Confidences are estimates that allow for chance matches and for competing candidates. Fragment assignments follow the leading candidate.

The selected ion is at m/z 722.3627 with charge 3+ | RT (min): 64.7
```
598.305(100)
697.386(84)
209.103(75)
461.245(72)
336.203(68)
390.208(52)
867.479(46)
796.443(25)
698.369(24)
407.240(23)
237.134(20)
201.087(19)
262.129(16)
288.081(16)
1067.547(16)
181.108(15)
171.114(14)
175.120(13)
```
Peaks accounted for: {"y6": 598.31, "int HA": 209.10, "y5": 461.25, "b3": 336.20, "y4": 390.21, "y9": 867.48, "y8": 796.44, "b7": 698.37, "b4": 407.24, "int VH": 237.13, "int AE": 201.09, "int DGD": 288.08, "y11": 1067.55, "int HA-CO": 181.11, "int GL": 171.11, "y1": 175.12}
Peptide call: VVHAAYGLDGDAEAVVHAGTGR, probability 99%
Modifications: none
Formula: C93H145N29O31
Monoisotopic mass: 2164.0661 Da
Error: +0.1 ppm
Explained intensity: 86%
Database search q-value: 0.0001
Precursor neutral mass: 2164.066 Da
Stretches of unproven order: V1-H3, A5-G7, L8-D11, A12-E13, G19-G21

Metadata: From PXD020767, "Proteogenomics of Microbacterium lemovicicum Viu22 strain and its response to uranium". The sample derives from Microbacterium sp. LEw-1055. Sample details: strain: Viu22. Digestion protease: trypsin. The measurements were made on Q Exactive HF.